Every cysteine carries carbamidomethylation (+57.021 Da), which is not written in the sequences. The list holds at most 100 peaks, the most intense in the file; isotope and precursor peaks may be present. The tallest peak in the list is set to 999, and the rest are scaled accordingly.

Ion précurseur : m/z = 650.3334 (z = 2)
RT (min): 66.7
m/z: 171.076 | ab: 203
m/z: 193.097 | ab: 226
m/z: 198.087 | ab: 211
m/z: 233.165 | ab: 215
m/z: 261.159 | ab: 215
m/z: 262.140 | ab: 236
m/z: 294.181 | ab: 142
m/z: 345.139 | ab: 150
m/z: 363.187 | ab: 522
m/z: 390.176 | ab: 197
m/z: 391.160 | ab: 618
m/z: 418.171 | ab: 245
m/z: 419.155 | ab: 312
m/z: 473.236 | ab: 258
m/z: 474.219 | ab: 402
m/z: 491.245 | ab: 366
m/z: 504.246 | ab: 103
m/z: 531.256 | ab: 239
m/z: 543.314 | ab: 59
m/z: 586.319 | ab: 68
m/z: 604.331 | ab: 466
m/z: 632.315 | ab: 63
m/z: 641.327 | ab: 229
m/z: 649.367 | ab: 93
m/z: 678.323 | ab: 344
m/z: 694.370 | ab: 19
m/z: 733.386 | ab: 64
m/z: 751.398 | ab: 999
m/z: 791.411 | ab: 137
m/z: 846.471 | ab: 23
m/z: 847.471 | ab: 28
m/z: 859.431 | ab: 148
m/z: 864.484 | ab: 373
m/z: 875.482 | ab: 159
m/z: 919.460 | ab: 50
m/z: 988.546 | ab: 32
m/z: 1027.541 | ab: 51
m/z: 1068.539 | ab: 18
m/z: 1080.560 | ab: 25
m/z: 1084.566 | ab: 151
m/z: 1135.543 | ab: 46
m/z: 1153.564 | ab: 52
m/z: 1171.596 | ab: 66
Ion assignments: 262.140 [y2 +DK]; 363.187 [y3 +T]; 491.245 [y4 +Q]; 604.331 [y5 +I]; 751.398 [y6 +F]; 864.484 [y7 +I]; 1027.541 [y8 +Y]; 1084.566 [y9 +G]; 1171.596 [y10 +S]; 473.236 [y4-18]; 474.219 [y4-17]; 586.319 [y5-18]; 733.386 [y6-18]; 846.471 [y7-18]; 198.087 [b2-18]; 418.171 [b4-18]; 419.155 [b4-17]; 531.256 [b5-18]; 678.323 [b6-18]; 791.411 [b7-18]; 919.460 [b8-18]; 1135.543 [b10-18]; 641.327 [precursor-18^2]; 233.165 [int IF-28]; 261.159 [int IF]; 345.139 [int QTD]
Best hit: QSGYIFIQTDK
Confidence in the match: fairly high
Competing matches: QSGYLFIQTDK, very low
Leucine and isoleucine cannot be told apart here.
Molecular formula: C59H90N14O19; Calculated mass: 1298.6507 Da; Error: +1.2 ppm; Matched intensity: 75%

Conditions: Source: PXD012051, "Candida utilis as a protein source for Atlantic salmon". Sample from Salmo salar. Proteolysis was carried out with trypsin. The mass spectrometer was Q Exactive.